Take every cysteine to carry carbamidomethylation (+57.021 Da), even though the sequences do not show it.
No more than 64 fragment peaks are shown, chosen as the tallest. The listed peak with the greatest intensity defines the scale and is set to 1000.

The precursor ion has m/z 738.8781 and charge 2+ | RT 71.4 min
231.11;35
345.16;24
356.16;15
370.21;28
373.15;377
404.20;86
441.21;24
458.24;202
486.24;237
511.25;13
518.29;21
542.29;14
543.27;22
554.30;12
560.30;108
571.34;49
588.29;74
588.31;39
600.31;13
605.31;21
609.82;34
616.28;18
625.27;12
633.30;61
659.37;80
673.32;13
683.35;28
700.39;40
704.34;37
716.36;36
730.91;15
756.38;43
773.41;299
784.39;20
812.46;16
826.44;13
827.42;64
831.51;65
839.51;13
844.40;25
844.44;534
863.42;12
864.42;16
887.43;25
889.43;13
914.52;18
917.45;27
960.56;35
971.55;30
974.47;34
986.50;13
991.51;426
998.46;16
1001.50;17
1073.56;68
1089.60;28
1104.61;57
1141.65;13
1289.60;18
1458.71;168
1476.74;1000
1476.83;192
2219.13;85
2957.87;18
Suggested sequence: [Gln->pyro-Glu]-QFNLFANVRPCK
Match probability: 0.99
Chemical formula: C67H101N19O17S | Explained intensity: 74% | Backbone bonds with an ion: 8 of 11 | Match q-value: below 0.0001 | Neutral mass: 1475.742 Da | Residues the ladder does not order: Q1-F2, P10-K12
Explained peaks:
mz,ion
231.11,a2
345.16,a3
373.15,b3
404.20,y3
458.24,a4
486.24,b4
542.29,y4-H2O
543.27,y4-NH3
560.30,y4
605.31,a5
609.82,y10^2
616.28,b5-NH3
633.30,b5
659.37,y5
704.34,b6
756.38,y6-NH3
773.41,y6
827.42,y7-NH3
844.44,y7
917.45,b8
991.51,y8
1073.56,b9
1104.61,y9
1476.74,precursor

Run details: The biological material was derived from Adineta vaga. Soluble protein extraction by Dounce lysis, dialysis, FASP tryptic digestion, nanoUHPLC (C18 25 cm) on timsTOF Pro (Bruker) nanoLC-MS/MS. The sample: material: whole animal soluble protein extract. Digestion: trypsin. Spectra were acquired on timsTOF Pro.